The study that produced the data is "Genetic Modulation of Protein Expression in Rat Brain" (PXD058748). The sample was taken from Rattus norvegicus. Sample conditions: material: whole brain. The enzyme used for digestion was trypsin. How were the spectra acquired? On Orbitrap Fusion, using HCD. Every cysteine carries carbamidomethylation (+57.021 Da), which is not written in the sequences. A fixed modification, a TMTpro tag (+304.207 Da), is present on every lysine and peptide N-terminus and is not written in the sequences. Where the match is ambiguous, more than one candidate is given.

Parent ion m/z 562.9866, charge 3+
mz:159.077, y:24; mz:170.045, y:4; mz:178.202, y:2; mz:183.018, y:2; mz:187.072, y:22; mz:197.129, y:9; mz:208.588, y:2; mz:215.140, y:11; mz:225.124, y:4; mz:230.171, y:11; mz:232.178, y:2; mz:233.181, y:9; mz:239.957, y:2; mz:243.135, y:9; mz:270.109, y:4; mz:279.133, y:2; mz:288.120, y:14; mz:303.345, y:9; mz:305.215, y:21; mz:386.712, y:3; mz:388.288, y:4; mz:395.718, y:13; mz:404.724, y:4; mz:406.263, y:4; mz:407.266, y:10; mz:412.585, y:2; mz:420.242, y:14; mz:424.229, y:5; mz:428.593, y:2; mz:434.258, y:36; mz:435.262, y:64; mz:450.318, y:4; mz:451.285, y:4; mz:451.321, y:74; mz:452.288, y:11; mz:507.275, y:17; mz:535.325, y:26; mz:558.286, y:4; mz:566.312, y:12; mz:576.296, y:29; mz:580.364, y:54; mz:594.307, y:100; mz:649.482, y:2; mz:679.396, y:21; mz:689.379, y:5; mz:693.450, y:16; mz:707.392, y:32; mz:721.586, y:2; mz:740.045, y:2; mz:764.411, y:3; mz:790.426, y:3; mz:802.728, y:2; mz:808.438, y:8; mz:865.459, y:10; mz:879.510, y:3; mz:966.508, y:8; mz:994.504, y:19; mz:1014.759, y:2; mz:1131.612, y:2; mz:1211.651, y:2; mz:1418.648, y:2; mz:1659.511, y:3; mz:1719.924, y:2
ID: DSSITGELEK, probability 99%
Mods: only the fixed ones
Theoretical neutral mass: 1685.9333 Da
Share of listed intensity explained: 67%
Backbone bonds with an ion: 9 of 9
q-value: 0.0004
Protein: RCG47063 (rCG_47063, A6KU36)
Position in protein: 207-216
Precursor neutral mass: 1685.938 Da
Peaks accounted for:
m/z 451.321: y1+
m/z 580.364: y2+
m/z 693.450: y3+
m/z 879.510: y5+
m/z 420.242: b1+
m/z 507.275: b2+
m/z 594.307: b3+
m/z 707.392: b4+
m/z 808.438: b5+
m/z 865.459: b6+
m/z 994.504: b7+
m/z 576.296: b3-H2O+
m/z 689.379: b4-H2O+
m/z 790.426: b5-H2O+
m/z 566.312: a3+
m/z 679.396: a4+
m/z 966.508: a7+
m/z 159.077: int TG
m/z 187.072: int GE
m/z 197.129: int IT-H2O
m/z 215.140: int IT
m/z 225.124: int EL-H2O
m/z 243.135: int EL
m/z 270.109: int TGE-H2O
m/z 288.120: int TGE
m/z 305.215: tag ion